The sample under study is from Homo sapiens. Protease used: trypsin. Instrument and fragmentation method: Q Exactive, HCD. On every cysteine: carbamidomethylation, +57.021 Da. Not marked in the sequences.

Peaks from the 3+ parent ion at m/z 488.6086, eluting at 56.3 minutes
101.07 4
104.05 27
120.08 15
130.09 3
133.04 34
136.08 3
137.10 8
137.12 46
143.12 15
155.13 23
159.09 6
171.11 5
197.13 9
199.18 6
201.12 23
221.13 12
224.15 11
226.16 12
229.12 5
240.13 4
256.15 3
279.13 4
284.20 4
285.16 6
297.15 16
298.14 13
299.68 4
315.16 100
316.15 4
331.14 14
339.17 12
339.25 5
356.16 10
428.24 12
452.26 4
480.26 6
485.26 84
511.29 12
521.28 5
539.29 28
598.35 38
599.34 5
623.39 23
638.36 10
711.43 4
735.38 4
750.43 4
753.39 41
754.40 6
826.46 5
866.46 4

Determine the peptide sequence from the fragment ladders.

For precursor m/z 488.6086 and charge 3+: neutral mass 1462.804 Da.

y-ion ladder, read starting at the C-terminus, from H2O plus a proton (19.018):
y1 155.13: +136.11 = K(+8.01)
y2 315.16: +160.03 = C(+57.02)
y3 428.24: +113.08 = L/I
y4 485.26: +57.02 = G
y5 598.35: +113.09 = L/I
y6 711.43: +113.08 = L/I
y7 826.46: +115.03 = D
MH+ minus the last y ion: 637.35 = an unassigned stretch

b ions in order from the N-terminus, measured from a proton (1.007):
b ion 224.15: +223.14 = an unassigned stretch
b ion 339.17: +115.02 = D
b ion 539.29: +200.12 = tentatively L/I + S, or T + V, order unknown
b ion 638.36: +99.07 = V
b ion 753.39: +115.03 = D
b ion 866.46: +113.07 = L/I

Reading, N- to C-terminus: [223.14]D[200.12]VDLLGLCK[+8.0142] (unresolved stretches are given as masses). Mass does not tell L from I, so L stands for either.

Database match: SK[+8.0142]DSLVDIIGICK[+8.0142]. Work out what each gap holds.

SK[+8.0142] accounts for the 223.14 gap (calc. 223.141).
SL accounts for the 200.12 gap (calc. 200.116).
The whole peptide comes to 1462.804 Da, against 1462.804 measured.

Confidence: 99%
Peak identities: imm. C(cam) (133.04); y1-H2O (137.12); int(IG-CO) (143.12); y1 (155.13); int(IG) (171.11); int(SL) (201.12); b2 (224.15); int(DI) (229.12); int(IIG) (284.20); y2-H2O (297.15); y5^2+ (299.68); y2 (315.16); int(DSL) (316.15); int(GIC) (331.14); b3 (339.17); y3 (428.24); int(K[+8.0142]DSL) (452.26); y4 (485.26); y9-NH3^2+ (511.29); b5-H2O (521.28); b5 (539.29); y5 (598.35); b6 (638.36); y6 (711.43); b7-H2O (735.38); b7 (753.39); y7 (826.46); b8 (866.46)